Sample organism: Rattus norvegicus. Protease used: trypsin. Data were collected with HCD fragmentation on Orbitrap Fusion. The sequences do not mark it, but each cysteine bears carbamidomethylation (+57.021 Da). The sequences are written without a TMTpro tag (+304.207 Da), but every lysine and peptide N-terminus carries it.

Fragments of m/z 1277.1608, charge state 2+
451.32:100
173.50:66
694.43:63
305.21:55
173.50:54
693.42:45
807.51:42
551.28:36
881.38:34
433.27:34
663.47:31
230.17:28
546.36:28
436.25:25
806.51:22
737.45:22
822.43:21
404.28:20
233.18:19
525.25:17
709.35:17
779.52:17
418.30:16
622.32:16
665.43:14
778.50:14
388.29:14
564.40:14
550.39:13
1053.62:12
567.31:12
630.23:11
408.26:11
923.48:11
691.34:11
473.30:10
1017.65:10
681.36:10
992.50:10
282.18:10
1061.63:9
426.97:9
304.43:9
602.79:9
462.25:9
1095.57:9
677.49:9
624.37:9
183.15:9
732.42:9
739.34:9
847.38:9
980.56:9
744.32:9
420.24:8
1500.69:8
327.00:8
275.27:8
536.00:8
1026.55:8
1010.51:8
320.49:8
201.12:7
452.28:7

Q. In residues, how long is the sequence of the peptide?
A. 17 residues in total.

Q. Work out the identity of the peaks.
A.
intact tag: 305.21
a1: 408.26
b1: 436.25
y1: 451.32
y2: 550.39
b2: 551.28
b3: 622.32
y3: 663.47
a4: 681.36
b4-H2O: 691.34
b4: 709.35
y4: 778.50
b5: 822.43
b6: 923.48
b7-H2O: 992.50
b7: 1010.51
y6: 1053.62
b11: 1500.69

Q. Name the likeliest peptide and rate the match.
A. MDASLTSTMEEFQDLVK (0.99)

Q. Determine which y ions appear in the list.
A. y1, y2, y3, y4 and y6.